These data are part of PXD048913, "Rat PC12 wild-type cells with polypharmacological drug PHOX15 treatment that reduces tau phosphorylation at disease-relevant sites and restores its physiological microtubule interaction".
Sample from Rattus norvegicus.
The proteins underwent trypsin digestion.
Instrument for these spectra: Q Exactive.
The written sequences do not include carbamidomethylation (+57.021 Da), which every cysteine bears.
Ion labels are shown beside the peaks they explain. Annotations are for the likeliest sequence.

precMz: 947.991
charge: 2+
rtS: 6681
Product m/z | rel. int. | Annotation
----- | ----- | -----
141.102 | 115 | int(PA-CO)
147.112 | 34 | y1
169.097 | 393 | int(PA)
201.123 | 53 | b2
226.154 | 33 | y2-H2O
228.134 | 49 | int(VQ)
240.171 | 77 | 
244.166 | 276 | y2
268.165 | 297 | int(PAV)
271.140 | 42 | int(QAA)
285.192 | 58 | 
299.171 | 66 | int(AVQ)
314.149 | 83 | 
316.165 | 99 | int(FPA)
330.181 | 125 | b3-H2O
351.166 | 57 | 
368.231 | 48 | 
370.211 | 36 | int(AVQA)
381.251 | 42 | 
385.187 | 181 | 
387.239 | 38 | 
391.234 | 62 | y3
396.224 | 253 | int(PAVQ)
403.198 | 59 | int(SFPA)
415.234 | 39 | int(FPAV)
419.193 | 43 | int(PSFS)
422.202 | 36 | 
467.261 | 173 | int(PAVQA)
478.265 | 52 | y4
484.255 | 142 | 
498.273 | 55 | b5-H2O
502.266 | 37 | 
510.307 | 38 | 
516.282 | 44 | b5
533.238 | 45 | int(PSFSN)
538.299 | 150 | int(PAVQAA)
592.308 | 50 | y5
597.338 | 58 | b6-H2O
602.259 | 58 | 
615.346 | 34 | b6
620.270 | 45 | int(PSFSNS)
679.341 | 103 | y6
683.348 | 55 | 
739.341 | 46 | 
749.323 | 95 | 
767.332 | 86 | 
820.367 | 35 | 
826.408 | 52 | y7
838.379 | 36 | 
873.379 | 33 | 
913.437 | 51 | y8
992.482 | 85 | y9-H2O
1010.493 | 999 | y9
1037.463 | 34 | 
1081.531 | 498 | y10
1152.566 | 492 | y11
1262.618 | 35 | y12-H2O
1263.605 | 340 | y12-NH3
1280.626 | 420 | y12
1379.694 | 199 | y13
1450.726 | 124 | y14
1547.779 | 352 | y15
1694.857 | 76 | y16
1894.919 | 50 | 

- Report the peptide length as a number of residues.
  It has 18 residues.

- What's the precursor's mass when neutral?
  With 1.00728 as the proton mass, (m/z − 1.00728) × 2 = 1893.967 Da.

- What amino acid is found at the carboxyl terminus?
  Lysine (K)

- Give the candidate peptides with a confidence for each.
  ISFPAVQAAPSFSNSFPK, 99%